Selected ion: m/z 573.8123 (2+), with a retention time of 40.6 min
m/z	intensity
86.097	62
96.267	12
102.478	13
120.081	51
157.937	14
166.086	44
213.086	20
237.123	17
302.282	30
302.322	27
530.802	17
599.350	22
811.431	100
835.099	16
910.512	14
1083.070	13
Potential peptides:
1) RLESLPDVAF (probable, 90%)
Chemical formula: C52H83N13O16
Share of listed intensity explained: 67%
Backbone bonds with an ion: 4 of 9
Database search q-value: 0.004
Peptide ends: one end was not made by the enzyme
Peak annotations: 166.086 (y1) | 237.123 (y2) | 599.350 (b5) | 811.431 (b7) | 213.086 (int. PD) | 86.097 (Imm-L/I) | 120.081 (Imm-F)

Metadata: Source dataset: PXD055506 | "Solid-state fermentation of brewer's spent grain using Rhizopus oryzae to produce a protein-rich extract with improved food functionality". Organisms in this study: Hordeum vulgare and Rhizopus arrhizus. Experimental condition: treatment: solid-state fermentation with Rhizopus oryzae; material: brewer's spent grain. Digestion was done with trypsin. Recorded with HCD fragmentation (instrument: Q Exactive HF).